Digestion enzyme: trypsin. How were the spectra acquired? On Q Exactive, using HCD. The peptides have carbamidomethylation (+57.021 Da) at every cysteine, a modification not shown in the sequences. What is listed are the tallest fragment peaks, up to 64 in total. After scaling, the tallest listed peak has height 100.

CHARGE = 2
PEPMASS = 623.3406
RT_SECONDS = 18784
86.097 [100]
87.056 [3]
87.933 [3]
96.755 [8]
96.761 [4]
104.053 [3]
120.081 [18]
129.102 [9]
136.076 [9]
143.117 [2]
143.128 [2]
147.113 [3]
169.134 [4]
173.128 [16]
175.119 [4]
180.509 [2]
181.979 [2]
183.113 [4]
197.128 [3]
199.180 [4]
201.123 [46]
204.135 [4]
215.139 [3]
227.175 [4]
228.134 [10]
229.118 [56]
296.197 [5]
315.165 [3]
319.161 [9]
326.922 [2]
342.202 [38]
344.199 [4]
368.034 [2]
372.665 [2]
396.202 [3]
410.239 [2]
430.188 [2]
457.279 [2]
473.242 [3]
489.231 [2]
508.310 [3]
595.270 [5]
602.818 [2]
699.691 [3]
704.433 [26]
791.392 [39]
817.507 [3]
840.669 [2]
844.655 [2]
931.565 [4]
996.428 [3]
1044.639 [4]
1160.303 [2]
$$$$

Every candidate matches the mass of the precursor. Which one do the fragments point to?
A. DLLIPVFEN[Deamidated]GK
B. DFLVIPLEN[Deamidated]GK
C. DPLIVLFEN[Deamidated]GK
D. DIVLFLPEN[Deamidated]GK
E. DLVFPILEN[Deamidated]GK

Best fit: A
b and y ion matches: 8 for A, 3 for B, 4 for C, 4 for D and 4 for E.

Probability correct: 0.98
Fragment ions: 86.097: imm L/I, 120.081: imm F, 129.102: y1-18, 147.113: y1, 169.134: internal PV-28, 197.128: internal PV, 199.180: internal LL-28, 201.123: a2, 204.135: y2, 227.175: internal LL, 229.118: b2, 319.161: y3, 342.202: b3, 344.199: internal PVF, 396.202: y7^2, 430.188: y4-18, 457.279: internal IPVF, 473.242: internal PVFE, 595.270: y5, 791.392: y7